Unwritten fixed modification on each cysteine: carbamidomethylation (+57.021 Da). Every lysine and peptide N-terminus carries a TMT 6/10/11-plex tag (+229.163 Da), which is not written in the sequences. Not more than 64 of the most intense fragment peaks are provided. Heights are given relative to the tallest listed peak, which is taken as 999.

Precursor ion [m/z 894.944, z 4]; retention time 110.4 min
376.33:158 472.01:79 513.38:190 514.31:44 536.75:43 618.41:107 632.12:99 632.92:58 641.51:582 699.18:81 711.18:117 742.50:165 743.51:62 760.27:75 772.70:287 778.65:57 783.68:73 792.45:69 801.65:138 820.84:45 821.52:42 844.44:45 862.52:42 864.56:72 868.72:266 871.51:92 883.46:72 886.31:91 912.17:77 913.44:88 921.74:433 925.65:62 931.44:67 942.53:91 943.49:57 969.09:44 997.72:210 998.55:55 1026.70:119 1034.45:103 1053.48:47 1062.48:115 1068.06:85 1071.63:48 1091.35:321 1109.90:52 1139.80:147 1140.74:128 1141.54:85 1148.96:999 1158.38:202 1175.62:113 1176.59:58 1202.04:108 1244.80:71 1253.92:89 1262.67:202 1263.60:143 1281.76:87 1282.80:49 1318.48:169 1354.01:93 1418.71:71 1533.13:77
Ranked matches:
  TEASPESMLSPSHGSNPIEDPLEAETQHK	secure
PTMs: only the fixed ones; Calculated mass: 3575.7456 Da; Explained intensity: 82%; Protein's organism: Homo sapiens; Order not fixed by the main ion series: T1-S4, P5-E6, P17-I18, P21-L22
Marked peaks:
y1: 376.33
y6++: 472.01
y2: 513.38
y2 13C: 514.31
b4: 618.41
y3: 641.51
y10++: 699.18
y17+++: 711.18
y4: 742.50
y4 13C: 743.51
y19+++: 772.70
b13++: 792.45
y20+++: 801.65
b14++: 820.84
b6: 844.44
b15++: 864.56
y13++: 868.72
y5: 871.51
b16++: 921.74
b7: 931.44
y6: 942.53
y6 13C: 943.49
y15++: 969.09
y16++: 997.72
b18++: 1026.70
b8: 1062.48
b28+++: 1068.06
y7: 1071.63
b19++: 1091.35
y18++: 1109.90
b20-H2O++: 1139.80
b20++: 1148.96
y19++: 1158.38
b9: 1175.62
b9 13C: 1176.59
y20++: 1202.04
b22++: 1253.92
b10: 1262.67
b10 13C: 1263.60
y9: 1281.76
y9 13C: 1282.80
b23++: 1318.48
b24++: 1354.01

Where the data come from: Sample: Homo sapiens. Sample details: run type: fraction series; strain: Jurkat; material: cells; health: T-cell acute lymphoblastic leukemia cell line; time: 4 hours; tmt channels: vehicle (DMSO) x3, ALV1 1 µM, ALV2 1 µM; fraction: 10. enzyme=trypsin. Note that the data were acquired on Orbitrap Fusion Lumos with CID fragmentation. Fragment tolerance: 0.5 m/z.